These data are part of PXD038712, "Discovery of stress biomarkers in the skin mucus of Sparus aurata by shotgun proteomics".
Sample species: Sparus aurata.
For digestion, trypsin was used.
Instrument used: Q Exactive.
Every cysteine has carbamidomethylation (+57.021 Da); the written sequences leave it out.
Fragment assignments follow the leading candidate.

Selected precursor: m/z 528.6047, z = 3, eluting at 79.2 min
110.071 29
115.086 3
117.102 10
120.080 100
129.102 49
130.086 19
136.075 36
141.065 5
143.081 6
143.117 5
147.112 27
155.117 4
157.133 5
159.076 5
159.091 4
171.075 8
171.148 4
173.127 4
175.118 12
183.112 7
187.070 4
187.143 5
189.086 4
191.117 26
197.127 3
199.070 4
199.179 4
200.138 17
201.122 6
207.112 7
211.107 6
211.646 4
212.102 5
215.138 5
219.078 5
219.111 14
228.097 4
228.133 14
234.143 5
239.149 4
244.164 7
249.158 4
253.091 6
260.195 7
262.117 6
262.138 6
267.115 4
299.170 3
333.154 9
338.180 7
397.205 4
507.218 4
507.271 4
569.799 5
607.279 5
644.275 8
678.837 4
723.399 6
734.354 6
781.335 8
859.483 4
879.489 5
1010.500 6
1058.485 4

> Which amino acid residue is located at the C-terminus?
Lysine (K)

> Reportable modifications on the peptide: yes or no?
No, none to report.

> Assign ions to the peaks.
ion	m/z
y1	147.112
y2	260.195
y3^2+	187.143
y8	1010.500
y9^2+	569.799
y11^2+	678.837
b2	228.133
y1-H2O	129.102
y1-NH3	130.086
y12-NH3^2+	734.354
b2-NH3	211.107
a2	200.138
Imm-Y	136.075

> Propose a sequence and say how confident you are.
VQSMKDEYETLLK, 99%